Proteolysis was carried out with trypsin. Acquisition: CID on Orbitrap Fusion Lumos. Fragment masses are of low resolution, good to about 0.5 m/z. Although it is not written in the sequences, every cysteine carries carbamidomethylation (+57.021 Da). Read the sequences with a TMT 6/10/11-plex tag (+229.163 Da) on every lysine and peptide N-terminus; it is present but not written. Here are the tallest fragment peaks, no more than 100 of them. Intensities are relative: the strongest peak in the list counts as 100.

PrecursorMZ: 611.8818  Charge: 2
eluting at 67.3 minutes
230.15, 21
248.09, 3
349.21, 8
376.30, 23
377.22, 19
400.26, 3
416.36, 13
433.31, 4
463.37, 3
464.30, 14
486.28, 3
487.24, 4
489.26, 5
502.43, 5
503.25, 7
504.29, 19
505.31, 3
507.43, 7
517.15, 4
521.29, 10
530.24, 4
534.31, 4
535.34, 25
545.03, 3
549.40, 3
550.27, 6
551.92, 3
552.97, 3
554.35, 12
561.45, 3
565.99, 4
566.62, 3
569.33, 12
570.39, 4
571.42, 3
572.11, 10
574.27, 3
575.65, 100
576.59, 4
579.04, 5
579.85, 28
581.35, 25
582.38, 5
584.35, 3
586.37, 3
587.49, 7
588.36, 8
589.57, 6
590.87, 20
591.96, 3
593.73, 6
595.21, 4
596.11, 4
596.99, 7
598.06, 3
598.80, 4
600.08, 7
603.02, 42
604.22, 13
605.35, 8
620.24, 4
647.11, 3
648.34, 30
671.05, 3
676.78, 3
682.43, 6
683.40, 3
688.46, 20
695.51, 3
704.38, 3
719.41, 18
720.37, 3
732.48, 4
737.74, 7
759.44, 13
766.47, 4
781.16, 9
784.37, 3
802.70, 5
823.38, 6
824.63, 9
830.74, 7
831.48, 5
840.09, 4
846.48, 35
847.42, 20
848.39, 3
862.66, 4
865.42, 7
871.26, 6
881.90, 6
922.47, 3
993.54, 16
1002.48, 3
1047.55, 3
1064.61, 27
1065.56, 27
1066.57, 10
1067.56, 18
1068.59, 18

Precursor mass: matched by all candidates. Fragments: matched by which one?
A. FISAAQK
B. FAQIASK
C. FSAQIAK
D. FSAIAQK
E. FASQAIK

D, namely FSAIAQK. Matched b and y ions by option: 8 for A, 8 for B, 8 for C, 11 for D and 7 for E.

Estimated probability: 99%
Fragment ions:
349.21 → a1
376.30 → y1
377.22 → b1
464.30 → b2
486.28 → y2-H2O
504.29 → y2
505.31 → y2 isotope
535.34 → b3
603.02 → precursor-H2O++
648.34 → b4
688.46 → y4
719.41 → b5
720.37 → b5 isotope
759.44 → y5
846.48 → y6